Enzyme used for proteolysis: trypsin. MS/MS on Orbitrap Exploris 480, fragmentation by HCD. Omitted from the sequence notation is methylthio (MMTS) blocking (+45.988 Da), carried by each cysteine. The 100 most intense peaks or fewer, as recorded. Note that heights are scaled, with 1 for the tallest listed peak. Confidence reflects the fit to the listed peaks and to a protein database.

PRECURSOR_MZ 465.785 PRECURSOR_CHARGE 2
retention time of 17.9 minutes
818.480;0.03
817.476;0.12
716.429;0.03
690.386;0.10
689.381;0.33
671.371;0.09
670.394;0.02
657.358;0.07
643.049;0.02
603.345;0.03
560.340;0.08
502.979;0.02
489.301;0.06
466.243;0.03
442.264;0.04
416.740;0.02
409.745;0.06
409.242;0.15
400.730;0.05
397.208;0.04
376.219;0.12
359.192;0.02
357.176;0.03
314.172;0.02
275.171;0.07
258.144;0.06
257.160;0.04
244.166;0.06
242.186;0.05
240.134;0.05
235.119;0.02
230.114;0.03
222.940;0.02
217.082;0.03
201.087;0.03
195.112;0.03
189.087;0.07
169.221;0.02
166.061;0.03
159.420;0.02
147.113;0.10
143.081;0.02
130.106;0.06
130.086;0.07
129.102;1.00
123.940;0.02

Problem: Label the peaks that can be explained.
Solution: 147.113 y1 +K; 275.171 y2 +Q; 376.219 y3 +T; 489.301 y4 +I; 560.340 y5 +A; 689.381 y6 +E; 817.476 y7 +K; 409.242 y7++; 242.186 b2 +IK; 442.264 b4 +EA; 129.102 y1-H2O; 130.086 y1-NH3; 257.160 y2-H2O; 258.144 y2-NH3; 359.192 y3-NH3; 671.371 y6-H2O; 400.730 y7-NH3++; 201.087 int(EA); 230.114 int(TQ); 314.172 int(EAI); 130.106 y1-H2O isotope; 409.745 y7++ isotope; 690.386 y6 isotope; 818.480 y7 isotope

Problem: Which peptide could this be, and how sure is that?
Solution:
1) IKEAITQK (confident)

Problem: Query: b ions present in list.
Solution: b2 and b4.